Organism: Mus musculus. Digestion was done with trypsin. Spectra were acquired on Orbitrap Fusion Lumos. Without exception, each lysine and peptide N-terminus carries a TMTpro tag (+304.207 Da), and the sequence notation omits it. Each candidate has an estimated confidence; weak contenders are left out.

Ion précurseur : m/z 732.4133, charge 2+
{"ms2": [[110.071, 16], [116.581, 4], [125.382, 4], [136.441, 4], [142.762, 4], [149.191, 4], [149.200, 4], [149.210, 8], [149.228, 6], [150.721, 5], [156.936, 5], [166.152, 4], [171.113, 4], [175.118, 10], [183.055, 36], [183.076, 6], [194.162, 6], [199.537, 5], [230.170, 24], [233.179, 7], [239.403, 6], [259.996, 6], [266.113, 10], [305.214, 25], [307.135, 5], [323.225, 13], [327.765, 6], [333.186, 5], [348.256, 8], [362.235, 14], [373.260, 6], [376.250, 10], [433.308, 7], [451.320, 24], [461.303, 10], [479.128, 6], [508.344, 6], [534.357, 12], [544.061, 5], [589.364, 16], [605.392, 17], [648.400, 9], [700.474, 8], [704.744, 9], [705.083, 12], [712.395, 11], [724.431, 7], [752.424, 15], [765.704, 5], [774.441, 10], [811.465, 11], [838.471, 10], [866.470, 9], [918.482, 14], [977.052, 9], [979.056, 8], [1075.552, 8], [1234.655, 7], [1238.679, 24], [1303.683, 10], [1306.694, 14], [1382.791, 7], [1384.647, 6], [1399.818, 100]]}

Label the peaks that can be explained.
ion	m/z
y1 +K	451.32
y3 +NM[+15.9949]	712.40
b1 +G	362.24
b2 +V	461.30
b3 +Q	589.36
b4 +Y	752.42
b5 +N	866.47
y2-CH4SO	534.36
y3-CH4SO	648.40
y4-CH4SO	811.47
a2	433.31
a4	724.43
a5	838.47
whole tag	305.21

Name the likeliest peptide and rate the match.
* GVQYNM[+15.9949]K | very strong

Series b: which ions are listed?
b1, b2, b3, b4 and b5.

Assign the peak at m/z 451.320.
The ion y1 gives the peak at m/z 451.320; it corresponds to the last residue (K), charge 1+.

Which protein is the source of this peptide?
Rab-like protein 6 (Rabl6, Q5U3K5), residues 39 to 45.

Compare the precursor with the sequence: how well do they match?
Using the theoretical m/z of 732.4122, one obtains an error of +1.4 ppm.